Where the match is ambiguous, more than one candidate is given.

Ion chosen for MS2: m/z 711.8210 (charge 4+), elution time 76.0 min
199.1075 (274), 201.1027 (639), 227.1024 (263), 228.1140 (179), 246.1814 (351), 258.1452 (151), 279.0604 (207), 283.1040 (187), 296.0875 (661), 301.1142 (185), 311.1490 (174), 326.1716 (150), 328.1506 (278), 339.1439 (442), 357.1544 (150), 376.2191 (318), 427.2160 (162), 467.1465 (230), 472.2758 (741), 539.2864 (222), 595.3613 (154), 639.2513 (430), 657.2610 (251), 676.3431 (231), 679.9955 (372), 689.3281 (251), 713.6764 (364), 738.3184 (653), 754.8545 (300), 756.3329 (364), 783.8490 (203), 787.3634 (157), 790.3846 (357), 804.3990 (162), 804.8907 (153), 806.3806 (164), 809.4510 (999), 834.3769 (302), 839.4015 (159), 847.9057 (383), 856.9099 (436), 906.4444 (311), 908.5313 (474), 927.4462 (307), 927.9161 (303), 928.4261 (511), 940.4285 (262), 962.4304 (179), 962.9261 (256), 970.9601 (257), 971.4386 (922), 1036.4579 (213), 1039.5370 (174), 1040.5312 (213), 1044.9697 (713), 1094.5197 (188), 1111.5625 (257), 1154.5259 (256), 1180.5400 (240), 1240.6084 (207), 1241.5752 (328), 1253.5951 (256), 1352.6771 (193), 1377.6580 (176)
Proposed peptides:
1) [+42.0106]-WQEGNVFSC[+57.0215]SVMHEALHNHYTQK (85%)
Molecular formula: C124H178N36O38S2; Error: +0.2 ppm; Share of listed intensity explained: 51%; Cleavages seen: 17 of 22; Source protein: Immunoglobulin heavy constant gamma 4 (IGHG4, P01861); Protein positions: 297-319; Observed mass: 2843.255 Da
Fragment matches: 971.4386: y16++ | 1044.9697: y17++ | 738.3184: b6-H2O+ | 201.1027: a1+ | 928.4261: y15++ 13C | 339.1439: b2-H2O+ | 639.2513: b5-H2O+ | 847.9057: y14++ | 756.3329: b6+ | 790.3846: y6+ | 376.2191: y3+ | 927.4462: y7+ | 927.9161: y15++ | 754.8545: y12++ | 1111.5625: y9+ | 962.9261: y16-NH3++ | 657.2610: b5+ | 689.3281: y11++ | 676.3431: y5+ | 539.2864: y4+ | 1036.4579: y17-NH3++ | 1040.5312: y8+ | 1240.6084: y10+ | 1094.5197: y18++ | 283.1040: internal EGN-H2O | 301.1142: internal EGN | 962.4304: y16-H2O++ | 1377.6580: y11+ | 804.3990: y13++ | 839.4015: y14-NH3++ | 258.1452: y2-NH3+ | 357.1544: b2+

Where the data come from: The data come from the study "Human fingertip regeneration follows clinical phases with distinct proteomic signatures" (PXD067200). Organism: Homo sapiens. Experimental condition: material: wound fluid; clinical group: fingertip amputation wound; treatment: silicone finger cap. Proteolysis was carried out with trypsin. Instrument = Q Exactive HF.